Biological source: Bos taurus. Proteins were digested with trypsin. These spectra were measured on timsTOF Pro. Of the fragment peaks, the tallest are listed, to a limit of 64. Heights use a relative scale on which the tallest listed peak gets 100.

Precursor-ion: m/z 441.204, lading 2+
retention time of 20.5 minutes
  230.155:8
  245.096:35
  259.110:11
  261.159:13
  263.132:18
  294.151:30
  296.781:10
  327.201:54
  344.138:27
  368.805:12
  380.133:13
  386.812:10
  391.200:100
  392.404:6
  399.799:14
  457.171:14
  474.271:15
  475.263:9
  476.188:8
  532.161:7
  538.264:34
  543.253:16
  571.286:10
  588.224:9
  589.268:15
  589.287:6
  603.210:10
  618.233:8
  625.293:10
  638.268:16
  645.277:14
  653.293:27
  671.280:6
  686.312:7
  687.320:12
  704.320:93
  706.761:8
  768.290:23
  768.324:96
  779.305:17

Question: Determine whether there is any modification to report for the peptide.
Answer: Modified: yes (oxidation on M6).

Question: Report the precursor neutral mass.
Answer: 880.393 Da, the result of (m/z minus 1.00728) times 2.

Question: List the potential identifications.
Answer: LDDFPM(ox)K
Estimated confidence: 99%

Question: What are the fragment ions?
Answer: 391.200 y3; 768.324 y6; 704.320 y6-CH4SO; 327.201 y3-CH4SO; 538.264 y4; 294.151 y2; 653.293 y5; 344.138 b3; 474.271 y4-CH4SO

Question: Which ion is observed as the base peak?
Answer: For m/z 391.200, the assignment is y3: the last 3 residues (PMK), charge 1+.

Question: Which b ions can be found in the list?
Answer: b3.

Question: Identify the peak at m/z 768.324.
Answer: Peak at m/z 768.324, assigned y6: the last 6 residues (DDFPMK), charge 1+.

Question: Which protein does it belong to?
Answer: Protein-arginine deiminase (PADI6, A0AAA9TGP5), residues 379 to 385.